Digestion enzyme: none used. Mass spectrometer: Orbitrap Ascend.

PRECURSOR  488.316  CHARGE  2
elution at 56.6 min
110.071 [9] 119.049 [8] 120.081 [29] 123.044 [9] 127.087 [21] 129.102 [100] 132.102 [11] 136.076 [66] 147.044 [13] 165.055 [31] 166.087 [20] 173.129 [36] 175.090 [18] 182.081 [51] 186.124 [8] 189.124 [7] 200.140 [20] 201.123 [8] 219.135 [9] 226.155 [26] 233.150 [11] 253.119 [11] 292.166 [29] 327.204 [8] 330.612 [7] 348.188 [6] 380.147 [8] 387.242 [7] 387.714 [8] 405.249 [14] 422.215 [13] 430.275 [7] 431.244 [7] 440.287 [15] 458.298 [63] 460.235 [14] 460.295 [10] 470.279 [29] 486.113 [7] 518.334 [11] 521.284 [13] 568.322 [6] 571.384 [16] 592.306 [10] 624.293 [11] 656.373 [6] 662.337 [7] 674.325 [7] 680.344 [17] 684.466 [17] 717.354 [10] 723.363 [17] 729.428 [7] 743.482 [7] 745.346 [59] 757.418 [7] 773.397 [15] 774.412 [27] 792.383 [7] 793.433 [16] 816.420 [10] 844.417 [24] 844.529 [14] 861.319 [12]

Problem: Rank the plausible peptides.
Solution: YKIIPKTL [99%]

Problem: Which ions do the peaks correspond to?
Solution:
132.102  y1
136.076  imm. Y
233.150  y2
292.166  b2
327.204  internal PKT
387.242  b3-H2O
405.249  b3
440.287  y4-H2O
458.298  y4
518.334  b4
571.384  y5
684.466  y6
743.482  b6
844.529  b7

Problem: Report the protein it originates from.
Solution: Lymphocyte antigen 75 (LY75, O60449), residues 1115 to 1122.

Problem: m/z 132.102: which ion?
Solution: The annotation at m/z 132.102 is y1, which stands for the last residue (L), charge 1+.

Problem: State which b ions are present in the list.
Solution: b2, b3, b4, b6 and b7.